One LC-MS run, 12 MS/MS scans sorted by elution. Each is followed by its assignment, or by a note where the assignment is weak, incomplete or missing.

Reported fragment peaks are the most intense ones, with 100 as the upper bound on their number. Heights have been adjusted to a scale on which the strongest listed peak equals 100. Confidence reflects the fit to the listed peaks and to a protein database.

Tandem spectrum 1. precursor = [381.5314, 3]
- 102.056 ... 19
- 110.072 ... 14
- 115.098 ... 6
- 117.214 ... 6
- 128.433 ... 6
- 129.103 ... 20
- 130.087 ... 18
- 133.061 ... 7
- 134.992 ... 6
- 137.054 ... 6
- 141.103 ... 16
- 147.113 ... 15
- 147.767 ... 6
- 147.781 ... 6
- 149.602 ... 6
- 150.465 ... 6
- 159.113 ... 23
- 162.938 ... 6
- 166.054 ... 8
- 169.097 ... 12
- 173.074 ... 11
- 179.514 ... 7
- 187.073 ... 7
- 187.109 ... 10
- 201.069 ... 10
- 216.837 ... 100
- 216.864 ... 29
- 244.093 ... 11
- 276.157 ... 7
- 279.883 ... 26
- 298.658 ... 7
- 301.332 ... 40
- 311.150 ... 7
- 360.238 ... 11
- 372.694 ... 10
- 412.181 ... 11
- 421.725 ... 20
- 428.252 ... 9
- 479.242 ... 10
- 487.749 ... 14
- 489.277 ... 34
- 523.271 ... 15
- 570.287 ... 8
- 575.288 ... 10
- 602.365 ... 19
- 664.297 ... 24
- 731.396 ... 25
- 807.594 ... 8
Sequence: unidentified

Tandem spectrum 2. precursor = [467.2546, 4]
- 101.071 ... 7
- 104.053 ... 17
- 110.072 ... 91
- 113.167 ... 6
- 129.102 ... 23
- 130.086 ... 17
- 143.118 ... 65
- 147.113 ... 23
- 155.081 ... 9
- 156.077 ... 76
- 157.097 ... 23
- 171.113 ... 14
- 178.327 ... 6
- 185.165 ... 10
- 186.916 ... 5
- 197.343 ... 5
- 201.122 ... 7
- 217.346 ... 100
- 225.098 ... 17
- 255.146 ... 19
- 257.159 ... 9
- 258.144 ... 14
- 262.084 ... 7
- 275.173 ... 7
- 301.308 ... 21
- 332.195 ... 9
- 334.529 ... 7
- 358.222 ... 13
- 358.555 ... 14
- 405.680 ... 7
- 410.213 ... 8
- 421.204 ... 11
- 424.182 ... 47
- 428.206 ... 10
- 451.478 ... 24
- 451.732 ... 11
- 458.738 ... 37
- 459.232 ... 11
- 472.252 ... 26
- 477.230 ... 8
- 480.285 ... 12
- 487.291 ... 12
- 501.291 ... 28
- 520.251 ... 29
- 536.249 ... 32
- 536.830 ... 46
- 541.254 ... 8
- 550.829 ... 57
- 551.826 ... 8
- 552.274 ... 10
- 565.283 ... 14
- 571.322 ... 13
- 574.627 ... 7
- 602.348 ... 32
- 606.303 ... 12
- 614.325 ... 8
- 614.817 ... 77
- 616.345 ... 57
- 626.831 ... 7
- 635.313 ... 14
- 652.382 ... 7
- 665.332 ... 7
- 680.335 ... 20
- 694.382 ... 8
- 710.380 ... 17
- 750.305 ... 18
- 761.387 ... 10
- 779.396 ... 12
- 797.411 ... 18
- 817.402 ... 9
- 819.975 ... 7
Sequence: unidentified

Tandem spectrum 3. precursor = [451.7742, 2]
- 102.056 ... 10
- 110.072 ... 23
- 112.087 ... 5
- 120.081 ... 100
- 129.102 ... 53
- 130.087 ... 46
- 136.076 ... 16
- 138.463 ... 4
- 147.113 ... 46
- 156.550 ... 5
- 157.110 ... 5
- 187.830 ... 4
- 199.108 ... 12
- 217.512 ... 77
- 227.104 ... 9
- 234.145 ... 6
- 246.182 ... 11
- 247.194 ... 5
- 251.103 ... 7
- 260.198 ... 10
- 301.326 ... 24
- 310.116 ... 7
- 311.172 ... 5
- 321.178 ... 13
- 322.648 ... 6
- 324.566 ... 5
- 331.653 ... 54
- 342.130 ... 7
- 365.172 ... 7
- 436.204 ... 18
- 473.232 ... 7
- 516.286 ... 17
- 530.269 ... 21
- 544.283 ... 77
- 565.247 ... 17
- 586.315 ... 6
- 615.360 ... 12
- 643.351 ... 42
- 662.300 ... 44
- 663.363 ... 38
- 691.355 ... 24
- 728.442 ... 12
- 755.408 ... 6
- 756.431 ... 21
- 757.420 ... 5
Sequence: unidentified

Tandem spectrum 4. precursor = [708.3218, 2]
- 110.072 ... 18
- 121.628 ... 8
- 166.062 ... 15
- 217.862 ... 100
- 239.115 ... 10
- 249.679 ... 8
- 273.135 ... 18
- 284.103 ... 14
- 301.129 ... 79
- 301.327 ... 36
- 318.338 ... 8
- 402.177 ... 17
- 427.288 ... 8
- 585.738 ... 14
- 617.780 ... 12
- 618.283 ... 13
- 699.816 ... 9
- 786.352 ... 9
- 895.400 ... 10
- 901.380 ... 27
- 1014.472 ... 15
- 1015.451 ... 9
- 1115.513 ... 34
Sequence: not identified

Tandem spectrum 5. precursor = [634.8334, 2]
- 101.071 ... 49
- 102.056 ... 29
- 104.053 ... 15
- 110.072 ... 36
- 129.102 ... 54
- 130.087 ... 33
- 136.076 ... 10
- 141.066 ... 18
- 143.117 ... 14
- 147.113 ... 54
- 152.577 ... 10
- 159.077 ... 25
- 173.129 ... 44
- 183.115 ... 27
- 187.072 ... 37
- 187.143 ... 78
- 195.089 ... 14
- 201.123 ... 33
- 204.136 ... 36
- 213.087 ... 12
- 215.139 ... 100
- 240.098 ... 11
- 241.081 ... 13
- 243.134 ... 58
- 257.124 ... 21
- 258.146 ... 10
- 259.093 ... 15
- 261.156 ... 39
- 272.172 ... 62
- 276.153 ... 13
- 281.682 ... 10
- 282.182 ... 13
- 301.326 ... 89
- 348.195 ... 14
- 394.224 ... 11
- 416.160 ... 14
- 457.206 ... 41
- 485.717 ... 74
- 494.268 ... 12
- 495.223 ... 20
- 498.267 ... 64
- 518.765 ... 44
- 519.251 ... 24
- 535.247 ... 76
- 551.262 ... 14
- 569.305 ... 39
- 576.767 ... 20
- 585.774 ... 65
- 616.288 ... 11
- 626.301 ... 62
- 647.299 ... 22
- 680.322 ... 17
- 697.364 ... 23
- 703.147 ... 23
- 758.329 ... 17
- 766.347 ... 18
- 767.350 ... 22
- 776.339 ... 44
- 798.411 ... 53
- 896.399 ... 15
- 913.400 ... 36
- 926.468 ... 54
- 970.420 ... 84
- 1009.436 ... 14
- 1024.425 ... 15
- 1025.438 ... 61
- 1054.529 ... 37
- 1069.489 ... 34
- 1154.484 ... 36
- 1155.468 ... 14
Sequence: none found

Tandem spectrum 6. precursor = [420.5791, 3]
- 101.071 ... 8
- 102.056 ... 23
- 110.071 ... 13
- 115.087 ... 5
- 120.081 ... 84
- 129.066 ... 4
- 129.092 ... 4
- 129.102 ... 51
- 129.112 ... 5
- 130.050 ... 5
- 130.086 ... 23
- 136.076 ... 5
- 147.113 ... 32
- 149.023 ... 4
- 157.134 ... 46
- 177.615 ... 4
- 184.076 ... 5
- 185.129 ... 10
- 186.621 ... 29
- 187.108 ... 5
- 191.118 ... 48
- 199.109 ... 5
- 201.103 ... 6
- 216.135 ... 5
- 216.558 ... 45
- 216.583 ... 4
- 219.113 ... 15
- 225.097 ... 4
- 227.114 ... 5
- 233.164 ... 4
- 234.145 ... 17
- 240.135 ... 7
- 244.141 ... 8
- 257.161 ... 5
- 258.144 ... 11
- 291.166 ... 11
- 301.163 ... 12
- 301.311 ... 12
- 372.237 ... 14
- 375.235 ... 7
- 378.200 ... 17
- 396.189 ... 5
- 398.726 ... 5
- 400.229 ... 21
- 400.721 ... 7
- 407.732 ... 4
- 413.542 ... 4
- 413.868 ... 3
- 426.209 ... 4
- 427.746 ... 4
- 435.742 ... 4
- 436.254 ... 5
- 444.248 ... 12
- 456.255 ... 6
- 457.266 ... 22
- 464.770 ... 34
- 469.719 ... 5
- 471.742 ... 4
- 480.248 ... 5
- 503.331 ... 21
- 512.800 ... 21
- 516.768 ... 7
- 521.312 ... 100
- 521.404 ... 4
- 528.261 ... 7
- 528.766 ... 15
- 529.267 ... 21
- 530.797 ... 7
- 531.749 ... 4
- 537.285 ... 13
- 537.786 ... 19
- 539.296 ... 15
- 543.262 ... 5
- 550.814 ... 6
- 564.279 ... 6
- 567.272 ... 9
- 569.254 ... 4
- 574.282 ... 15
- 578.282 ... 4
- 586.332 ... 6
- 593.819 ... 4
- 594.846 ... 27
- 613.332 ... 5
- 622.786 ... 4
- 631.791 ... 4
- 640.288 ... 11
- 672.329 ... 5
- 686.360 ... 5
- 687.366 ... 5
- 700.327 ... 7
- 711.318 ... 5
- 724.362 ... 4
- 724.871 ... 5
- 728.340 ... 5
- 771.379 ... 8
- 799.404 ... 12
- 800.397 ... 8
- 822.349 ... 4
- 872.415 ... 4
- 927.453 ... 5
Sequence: AFLGPRDTRVK (prob. 95%)
Modifications: none; Precursor mass error: +0.7 ppm
Peak annotations:
ion	m/z
immonium F	120.081
y(1)-H2O	129.102
immonium R	129.112
y(1)-NH3	130.086
y(1)	147.113
a(2)	191.118
b(2)-H2O	201.103
b(2)	219.113
internal GPRD	426.209
y(7)-NH3 2+	427.746
y(8)-NH3 2+	456.255
y(8) 2+	464.770
y(4)	503.331
y(9)-NH3 2+	512.800
y(9) 2+	521.312
y(10)-NH3 2+	586.332
y(10) 2+	594.846

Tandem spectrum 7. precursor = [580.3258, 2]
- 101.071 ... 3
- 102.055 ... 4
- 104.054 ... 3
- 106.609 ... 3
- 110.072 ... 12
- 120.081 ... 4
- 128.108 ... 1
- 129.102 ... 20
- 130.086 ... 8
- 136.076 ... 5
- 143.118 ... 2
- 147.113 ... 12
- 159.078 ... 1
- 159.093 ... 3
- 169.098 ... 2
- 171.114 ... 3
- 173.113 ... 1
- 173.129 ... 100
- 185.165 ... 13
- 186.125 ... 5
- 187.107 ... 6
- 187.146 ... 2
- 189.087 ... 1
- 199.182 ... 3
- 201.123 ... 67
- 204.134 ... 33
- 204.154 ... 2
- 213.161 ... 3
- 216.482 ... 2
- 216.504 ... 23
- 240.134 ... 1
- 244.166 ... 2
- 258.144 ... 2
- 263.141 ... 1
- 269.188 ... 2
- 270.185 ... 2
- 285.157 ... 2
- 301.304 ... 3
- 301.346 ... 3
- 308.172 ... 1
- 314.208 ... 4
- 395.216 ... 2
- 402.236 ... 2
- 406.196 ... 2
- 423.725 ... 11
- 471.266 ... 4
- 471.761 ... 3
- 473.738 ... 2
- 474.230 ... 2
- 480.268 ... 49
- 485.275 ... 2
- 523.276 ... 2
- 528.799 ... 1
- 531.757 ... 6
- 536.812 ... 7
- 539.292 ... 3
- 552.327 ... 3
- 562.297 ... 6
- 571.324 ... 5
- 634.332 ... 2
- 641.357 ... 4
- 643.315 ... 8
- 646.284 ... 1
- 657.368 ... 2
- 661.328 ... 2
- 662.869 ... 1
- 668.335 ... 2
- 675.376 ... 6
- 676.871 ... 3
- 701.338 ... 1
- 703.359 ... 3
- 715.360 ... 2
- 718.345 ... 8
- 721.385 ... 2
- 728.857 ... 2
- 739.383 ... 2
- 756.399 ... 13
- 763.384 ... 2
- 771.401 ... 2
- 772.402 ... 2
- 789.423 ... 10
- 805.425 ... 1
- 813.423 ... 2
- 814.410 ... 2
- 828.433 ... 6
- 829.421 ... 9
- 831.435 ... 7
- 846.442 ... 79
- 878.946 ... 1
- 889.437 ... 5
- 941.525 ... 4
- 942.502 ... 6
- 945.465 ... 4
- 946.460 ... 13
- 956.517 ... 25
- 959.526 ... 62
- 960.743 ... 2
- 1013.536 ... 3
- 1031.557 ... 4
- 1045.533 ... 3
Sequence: no peptide assigned

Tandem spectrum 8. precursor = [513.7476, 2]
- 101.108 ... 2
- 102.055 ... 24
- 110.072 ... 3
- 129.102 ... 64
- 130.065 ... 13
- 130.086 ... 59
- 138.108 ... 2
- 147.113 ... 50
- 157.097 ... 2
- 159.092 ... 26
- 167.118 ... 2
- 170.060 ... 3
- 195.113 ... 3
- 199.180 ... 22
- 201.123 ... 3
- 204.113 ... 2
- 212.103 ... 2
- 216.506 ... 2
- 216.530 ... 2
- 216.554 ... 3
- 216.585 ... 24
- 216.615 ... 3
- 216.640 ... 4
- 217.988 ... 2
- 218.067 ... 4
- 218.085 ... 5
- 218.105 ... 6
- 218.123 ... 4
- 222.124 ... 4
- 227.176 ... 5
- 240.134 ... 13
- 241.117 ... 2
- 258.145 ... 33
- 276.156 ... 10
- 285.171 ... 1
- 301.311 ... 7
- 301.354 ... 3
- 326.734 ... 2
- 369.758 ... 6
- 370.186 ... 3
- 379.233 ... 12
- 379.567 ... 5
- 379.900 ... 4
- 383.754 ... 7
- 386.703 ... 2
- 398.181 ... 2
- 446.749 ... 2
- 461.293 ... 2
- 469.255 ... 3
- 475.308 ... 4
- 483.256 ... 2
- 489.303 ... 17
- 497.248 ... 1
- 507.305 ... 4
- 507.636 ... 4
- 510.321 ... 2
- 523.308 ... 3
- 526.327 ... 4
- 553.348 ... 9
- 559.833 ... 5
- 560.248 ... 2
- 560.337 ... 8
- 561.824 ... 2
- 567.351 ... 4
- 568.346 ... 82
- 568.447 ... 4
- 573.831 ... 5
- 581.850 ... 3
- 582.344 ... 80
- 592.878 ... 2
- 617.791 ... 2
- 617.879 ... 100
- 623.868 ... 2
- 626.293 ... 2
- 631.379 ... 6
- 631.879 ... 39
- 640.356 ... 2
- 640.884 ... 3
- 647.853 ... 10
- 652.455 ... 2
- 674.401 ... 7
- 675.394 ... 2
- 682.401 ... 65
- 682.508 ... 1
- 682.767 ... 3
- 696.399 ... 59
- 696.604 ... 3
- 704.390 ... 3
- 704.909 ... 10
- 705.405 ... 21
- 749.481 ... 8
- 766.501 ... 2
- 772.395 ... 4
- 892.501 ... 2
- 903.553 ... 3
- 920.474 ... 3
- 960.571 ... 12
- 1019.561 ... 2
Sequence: no confident match

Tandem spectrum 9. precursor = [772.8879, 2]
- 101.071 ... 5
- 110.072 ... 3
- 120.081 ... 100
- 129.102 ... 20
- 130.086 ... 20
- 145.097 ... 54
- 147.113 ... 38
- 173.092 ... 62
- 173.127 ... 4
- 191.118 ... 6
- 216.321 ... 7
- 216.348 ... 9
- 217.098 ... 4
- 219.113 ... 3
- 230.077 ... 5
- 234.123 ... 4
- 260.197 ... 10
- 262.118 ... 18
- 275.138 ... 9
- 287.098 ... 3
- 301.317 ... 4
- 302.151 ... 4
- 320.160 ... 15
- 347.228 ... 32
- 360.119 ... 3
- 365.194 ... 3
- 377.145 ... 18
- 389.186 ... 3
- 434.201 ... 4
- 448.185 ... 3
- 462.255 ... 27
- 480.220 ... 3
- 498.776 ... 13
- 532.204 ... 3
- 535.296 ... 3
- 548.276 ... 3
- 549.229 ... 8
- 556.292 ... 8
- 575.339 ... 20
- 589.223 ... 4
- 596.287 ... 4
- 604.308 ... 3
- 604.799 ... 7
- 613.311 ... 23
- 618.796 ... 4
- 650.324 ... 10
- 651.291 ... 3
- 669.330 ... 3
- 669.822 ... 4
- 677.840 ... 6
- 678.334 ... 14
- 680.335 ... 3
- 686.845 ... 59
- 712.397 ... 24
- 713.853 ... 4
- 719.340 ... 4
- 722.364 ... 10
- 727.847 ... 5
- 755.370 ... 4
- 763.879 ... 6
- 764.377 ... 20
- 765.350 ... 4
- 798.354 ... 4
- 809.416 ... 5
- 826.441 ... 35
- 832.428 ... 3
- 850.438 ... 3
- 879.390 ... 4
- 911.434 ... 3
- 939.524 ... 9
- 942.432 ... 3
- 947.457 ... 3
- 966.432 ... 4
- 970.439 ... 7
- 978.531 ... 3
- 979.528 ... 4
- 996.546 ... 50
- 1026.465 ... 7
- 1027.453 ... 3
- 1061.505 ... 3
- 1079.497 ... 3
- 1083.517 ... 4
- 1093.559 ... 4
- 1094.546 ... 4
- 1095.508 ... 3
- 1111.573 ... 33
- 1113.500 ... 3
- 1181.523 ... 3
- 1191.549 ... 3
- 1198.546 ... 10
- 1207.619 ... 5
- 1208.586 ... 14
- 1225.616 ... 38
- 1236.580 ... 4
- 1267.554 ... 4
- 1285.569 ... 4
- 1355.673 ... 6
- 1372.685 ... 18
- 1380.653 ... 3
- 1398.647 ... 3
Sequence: none found

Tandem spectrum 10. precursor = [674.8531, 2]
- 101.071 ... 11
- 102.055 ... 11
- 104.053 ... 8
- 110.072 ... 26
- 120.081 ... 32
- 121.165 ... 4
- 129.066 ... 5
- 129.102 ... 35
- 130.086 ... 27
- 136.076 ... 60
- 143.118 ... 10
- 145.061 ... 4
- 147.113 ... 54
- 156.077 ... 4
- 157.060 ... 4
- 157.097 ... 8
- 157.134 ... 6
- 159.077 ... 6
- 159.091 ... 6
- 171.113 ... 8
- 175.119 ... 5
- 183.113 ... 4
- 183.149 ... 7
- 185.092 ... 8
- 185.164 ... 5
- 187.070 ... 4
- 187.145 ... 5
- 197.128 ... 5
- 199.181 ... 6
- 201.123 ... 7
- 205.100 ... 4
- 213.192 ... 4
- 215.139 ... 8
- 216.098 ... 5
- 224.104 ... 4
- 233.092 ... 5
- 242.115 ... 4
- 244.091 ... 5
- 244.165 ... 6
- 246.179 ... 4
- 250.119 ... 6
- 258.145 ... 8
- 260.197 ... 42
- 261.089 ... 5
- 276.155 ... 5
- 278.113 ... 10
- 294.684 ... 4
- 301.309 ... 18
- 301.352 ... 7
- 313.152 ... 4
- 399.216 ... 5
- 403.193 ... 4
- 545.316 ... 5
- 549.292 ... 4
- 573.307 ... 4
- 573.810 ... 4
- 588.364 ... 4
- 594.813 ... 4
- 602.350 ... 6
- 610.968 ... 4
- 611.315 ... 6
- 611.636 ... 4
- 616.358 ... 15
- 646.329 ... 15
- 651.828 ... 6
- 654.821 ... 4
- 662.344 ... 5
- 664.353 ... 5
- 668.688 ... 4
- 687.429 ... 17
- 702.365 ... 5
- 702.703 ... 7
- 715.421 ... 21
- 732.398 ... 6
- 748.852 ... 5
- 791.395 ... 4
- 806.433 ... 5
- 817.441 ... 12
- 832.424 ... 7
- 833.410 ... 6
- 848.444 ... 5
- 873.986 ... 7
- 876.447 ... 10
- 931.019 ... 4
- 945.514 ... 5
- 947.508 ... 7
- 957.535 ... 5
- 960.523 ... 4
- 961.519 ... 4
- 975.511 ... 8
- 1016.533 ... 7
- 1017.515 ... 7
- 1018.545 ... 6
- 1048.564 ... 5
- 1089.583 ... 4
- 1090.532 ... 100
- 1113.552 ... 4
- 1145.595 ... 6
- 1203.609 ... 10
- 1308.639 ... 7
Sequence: unassigned

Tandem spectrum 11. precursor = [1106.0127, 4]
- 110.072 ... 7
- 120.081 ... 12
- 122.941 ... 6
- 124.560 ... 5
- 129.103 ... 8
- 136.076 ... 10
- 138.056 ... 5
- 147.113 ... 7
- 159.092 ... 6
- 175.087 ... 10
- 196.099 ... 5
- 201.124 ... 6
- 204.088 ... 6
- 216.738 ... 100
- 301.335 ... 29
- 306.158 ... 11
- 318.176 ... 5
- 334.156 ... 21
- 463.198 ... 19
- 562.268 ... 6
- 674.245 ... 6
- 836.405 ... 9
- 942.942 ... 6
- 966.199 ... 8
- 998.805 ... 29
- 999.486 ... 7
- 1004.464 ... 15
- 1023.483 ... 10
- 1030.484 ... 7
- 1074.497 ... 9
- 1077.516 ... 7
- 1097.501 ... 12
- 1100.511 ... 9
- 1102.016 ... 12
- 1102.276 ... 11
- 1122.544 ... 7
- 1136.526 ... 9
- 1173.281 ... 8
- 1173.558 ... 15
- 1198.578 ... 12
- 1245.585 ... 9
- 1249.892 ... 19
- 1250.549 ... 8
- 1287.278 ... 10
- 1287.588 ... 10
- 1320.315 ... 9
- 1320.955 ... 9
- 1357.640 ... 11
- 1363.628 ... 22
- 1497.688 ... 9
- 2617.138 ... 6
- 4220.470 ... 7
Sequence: no reliable match

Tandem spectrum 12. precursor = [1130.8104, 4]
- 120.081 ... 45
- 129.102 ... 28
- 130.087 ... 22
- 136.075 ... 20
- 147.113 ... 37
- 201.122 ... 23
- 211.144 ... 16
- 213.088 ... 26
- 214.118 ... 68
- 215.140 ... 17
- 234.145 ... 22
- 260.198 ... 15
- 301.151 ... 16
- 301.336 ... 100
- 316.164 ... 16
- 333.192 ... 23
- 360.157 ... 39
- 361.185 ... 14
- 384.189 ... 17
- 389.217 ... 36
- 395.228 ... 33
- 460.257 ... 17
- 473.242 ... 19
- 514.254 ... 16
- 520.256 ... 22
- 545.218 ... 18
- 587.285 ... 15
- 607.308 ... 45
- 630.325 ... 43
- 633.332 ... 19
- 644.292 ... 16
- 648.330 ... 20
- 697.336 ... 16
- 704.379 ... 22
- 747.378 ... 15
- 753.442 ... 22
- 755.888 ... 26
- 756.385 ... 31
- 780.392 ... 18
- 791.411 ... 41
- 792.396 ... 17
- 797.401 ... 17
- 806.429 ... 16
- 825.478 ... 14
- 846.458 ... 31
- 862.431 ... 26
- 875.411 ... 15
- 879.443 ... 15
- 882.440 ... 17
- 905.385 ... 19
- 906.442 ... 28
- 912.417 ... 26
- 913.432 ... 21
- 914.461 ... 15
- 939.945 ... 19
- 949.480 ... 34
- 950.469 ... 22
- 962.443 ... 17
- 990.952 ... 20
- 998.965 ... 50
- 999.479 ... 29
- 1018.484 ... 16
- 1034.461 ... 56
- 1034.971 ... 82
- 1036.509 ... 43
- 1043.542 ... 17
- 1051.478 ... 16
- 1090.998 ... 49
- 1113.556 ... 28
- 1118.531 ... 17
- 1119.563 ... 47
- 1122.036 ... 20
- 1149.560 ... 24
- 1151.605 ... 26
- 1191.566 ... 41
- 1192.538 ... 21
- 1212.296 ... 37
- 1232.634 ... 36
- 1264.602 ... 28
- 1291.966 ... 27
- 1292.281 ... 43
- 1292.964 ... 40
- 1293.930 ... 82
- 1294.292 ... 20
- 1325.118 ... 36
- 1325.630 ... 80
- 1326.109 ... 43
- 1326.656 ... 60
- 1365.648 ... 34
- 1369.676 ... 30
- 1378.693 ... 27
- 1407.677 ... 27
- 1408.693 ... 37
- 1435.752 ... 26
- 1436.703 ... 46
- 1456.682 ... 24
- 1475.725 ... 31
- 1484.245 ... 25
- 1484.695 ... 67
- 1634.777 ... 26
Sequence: unidentified

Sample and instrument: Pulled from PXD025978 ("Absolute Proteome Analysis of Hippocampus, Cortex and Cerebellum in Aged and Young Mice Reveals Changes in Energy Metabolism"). Taxon: Mus musculus. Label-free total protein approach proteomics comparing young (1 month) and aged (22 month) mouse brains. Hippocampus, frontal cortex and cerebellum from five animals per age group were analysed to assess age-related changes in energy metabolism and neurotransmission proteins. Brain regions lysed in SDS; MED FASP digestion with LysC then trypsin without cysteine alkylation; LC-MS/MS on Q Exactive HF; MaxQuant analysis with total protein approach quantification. Conditions of this sample: strain: C57BL/10J; extract: SDS lysate, MED FASP LysC and trypsin digest. The enzyme used for digestion was trypsin. The instrument in this experiment was Q Exactive HF; ions were fragmented by HCD.